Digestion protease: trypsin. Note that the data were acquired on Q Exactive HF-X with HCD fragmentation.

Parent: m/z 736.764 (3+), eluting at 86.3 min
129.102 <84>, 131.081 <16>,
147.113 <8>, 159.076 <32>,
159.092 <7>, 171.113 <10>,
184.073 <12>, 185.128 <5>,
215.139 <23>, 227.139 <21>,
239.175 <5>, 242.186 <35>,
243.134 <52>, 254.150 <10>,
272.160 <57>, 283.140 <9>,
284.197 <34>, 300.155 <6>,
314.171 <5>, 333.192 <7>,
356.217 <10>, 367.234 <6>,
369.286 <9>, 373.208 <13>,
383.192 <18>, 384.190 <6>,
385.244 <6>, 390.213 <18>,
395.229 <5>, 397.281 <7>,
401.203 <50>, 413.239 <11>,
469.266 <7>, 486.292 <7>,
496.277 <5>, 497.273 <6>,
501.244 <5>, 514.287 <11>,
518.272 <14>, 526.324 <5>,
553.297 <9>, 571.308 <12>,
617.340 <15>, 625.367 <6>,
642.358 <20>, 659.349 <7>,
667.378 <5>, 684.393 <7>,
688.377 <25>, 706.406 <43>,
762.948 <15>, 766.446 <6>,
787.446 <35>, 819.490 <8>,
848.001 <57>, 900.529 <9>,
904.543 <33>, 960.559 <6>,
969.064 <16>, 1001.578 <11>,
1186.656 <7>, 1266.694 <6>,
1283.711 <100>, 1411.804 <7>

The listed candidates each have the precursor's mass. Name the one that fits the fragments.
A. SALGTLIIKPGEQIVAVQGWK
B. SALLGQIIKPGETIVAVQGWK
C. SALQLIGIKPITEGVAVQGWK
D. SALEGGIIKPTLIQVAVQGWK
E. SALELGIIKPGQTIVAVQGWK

Choose E, SALELGIIKPGQTIVAVQGWK. Ion types: b and y; matched: 12 for A, 13 for B, 10 for C, 12 for D and 25 for E.

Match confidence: secure
Peaks accounted for: 129.10 -> y1-H2O, 131.08 -> a2, 147.11 -> y1, 159.08 -> b2, 159.09 -> immonium W, 171.11 -> int LG, 185.13 -> int AL, 215.14 -> int TI, 242.19 -> int IK, 243.13 -> int LE, 254.15 -> b3-H2O, 272.16 -> b3, 283.14 -> int PGQ, 284.20 -> int LGI, 300.16 -> int ELG, 314.17 -> int ALE, 333.19 -> y2, 356.22 -> int LEL, 373.21 -> a4, 383.19 -> b4-H2O, 384.19 -> int PGQT, 385.24 -> int TIVA, 390.21 -> y3, 397.28 -> int LGII, 401.20 -> b4, 413.24 -> int LELG, 486.29 -> a5, 496.28 -> b5-H2O, 497.27 -> int PGQTI, 501.24 -> y4-NH3, 514.29 -> b5, 518.27 -> y4, 553.30 -> b6-H2O, 571.31 -> b6, 617.34 -> y5, 642.36 -> y12²⁺, 684.39 -> b7, 688.38 -> y6, 706.41 -> y13²⁺, 762.95 -> y14²⁺, 787.45 -> y7, 819.49 -> y15²⁺, 848.00 -> y16²⁺, 900.53 -> y8, 904.54 -> y17²⁺, 960.56 -> y18-NH3²⁺, 969.06 -> y18²⁺, 1001.58 -> y9, 1186.66 -> y11, 1266.69 -> y12-NH3, 1283.71 -> y12, 1411.80 -> y13